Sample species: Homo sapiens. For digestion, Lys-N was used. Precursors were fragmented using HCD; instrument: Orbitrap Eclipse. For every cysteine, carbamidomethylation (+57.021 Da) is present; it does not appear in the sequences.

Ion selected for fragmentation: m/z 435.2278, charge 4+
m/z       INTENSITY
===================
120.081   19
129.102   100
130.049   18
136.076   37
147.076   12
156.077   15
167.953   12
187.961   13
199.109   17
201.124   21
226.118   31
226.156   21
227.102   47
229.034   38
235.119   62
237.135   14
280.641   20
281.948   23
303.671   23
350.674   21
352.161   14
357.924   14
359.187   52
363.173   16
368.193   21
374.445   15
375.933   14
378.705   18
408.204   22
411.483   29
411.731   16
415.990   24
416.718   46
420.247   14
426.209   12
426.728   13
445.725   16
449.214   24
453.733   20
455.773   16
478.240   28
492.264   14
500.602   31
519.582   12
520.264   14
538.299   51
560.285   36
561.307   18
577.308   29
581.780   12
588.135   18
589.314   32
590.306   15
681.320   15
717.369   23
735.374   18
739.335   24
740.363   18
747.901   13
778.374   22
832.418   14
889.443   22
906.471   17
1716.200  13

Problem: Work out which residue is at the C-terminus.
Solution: P, proline.

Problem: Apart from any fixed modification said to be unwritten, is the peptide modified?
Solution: No, nothing to report.

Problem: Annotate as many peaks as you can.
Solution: y(4) (478.240), y(5)²⁺ (303.671), y(6) (735.374), y(6)²⁺ (368.193), y(7) (832.418), y(7)²⁺ (416.718), y(11)³⁺ (426.209), b(2) (226.156), b(5) (577.308), b(8) (906.471), b(8)²⁺ (453.733), b(13)²⁺ (747.901), y(2)-H2O (226.118), y(2)-NH3 (227.102), y(5)-NH3 (589.314), y(6)-H2O (717.369), y(6)-H2O²⁺ (359.187), y(7)-NH3²⁺ (408.204), b(5)-NH3 (560.285), b(5)-NH3²⁺ (280.641), b(8)-NH3 (889.443), internal HVD (352.161), internal PHVD (449.214)

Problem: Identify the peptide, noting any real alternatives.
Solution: KPHVDITDPEKPHQP
Confidence: almost certain, 99%
Not ruled out: none in contention

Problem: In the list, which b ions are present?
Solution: b2, b5, b8 and b13.

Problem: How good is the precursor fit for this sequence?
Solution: The theoretical value, m/z 435.2284, yields a relative error of -1.4 ppm.

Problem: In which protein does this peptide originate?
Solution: Isoform 2 of NADH dehydrogenase [ubiquinone] flavoprotein 3, mitochondrial (NDUFV3, P56181-2), residues 213 to 227.

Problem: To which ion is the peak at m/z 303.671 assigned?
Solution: m/z: 303.671 | Ion: y(5)²⁺ | Description: the last 5 residues (KPHQP), charge 2+